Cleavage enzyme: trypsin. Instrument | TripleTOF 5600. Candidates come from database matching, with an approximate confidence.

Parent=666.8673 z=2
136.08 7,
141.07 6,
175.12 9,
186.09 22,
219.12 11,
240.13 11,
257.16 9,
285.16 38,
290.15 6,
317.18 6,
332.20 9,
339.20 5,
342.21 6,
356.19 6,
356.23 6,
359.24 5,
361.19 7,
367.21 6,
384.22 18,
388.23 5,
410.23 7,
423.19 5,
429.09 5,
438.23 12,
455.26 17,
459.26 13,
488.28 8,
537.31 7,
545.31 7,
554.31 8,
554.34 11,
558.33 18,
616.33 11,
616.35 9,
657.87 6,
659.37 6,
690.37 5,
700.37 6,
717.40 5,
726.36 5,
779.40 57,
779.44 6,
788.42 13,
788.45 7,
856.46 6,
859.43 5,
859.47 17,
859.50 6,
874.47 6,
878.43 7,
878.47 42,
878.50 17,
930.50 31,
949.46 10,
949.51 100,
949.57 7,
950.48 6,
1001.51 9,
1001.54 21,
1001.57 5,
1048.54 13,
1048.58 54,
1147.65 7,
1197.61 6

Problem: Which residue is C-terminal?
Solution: R, that is, arginine.

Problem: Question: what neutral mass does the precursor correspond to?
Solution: Evaluating 2 × (m/z − 1.00728) gives 1331.720 Da.

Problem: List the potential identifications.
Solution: {"ANVVAVYQEALR": "almost certain, 99%"}

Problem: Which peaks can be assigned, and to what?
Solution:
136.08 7 [Imm-Y],
141.07 6 [unassigned],
175.12 9 [y1],
186.09 22 [b2],
219.12 11 [unassigned],
240.13 11 [unassigned],
257.16 9 [a3],
285.16 38 [b3],
290.15 6 [unassigned],
317.18 6 [unassigned],
332.20 9 [unassigned],
339.20 5 [unassigned],
342.21 6 [y3-NH3],
356.19 6 [unassigned],
356.23 6 [a4],
359.24 5 [y3],
361.19 7 [unassigned],
367.21 6 [unassigned],
384.22 18 [b4],
388.23 5 [unassigned],
410.23 7 [unassigned],
423.19 5 [unassigned],
429.09 5 [unassigned],
438.23 12 [b5-NH3],
455.26 17 [b5],
459.26 13 [unassigned],
488.28 8 [y4],
537.31 7 [b6-NH3],
545.31 7 [unassigned],
554.31 8 [unassigned],
554.34 11 [b6],
558.33 18 [unassigned],
616.33 11 [unassigned],
616.35 9 [y5],
657.87 6 [precursor-H2O(2+)],
659.37 6 [unassigned],
690.37 5 [unassigned],
700.37 6 [b7-NH3],
717.40 5 [b7],
726.36 5 [unassigned],
779.40 57 [y6],
779.44 6 [unassigned],
788.42 13 [unassigned],
788.45 7 [unassigned],
856.46 6 [unassigned],
859.43 5 [unassigned],
859.47 17 [unassigned],
859.50 6 [unassigned],
874.47 6 [unassigned],
878.43 7 [unassigned],
878.47 42 [y7],
878.50 17 [unassigned],
930.50 31 [unassigned],
949.46 10 [unassigned],
949.51 100 [y8],
949.57 7 [unassigned],
950.48 6 [unassigned],
1001.51 9 [unassigned],
1001.54 21 [unassigned],
1001.57 5 [unassigned],
1048.54 13 [unassigned],
1048.58 54 [y9],
1147.65 7 [y10],
1197.61 6 [unassigned]
Probably co-isolated: FAIAAAETVAAAAR (2+, m/z 666.87): b3 332.20, y4 388.23, y9 859.47, b9 874.47, y10 930.50, y11 1001.54